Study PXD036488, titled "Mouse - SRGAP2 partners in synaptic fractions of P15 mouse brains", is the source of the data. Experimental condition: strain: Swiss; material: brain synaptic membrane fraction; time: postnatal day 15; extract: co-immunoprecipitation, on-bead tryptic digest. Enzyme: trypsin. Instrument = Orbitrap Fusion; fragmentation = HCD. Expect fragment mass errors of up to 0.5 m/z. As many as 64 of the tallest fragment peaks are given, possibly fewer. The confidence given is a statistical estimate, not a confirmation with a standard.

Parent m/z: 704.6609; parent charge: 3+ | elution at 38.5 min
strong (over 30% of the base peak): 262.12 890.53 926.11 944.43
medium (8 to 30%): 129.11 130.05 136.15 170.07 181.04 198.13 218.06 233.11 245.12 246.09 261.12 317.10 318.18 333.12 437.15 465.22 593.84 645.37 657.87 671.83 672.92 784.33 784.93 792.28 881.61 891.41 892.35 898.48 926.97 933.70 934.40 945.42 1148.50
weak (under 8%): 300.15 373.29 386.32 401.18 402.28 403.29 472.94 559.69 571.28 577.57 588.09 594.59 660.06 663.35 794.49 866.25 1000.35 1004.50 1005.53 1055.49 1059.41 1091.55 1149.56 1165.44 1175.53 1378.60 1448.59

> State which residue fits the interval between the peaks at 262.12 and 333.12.
A gap of 71.00 fits alanine (A), residue mass 71.04.

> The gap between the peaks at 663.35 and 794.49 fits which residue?
With a residue mass of 131.04, methionine (M) matches the gap of 131.14.

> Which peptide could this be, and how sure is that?
NM(ox)APDLRQDFNMMEQKK
Probability correct: 99%
Runners-up: -

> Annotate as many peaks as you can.
mz,ion
403.29,y3
663.35,y5
794.49,y6
1055.49,y8
784.33,y12++
890.53,y14++
926.11,y15++
262.12,b2
333.12,b3
660.06,b11++
129.11,y1-H2O
386.32,y3-NH3
645.37,y5-H2O
881.61,y14-H2O++
245.12,b2-NH3
593.84,b10-H2O++

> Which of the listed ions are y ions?
y3, y5, y6, y8, y12, y14 and y15.

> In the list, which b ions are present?
b2, b3 and b11.

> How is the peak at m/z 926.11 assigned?
Ion: y15++. m/z: 926.11. Corresponds to the last 15 residues (APDLRQDFNMMEQKK), charge 2+.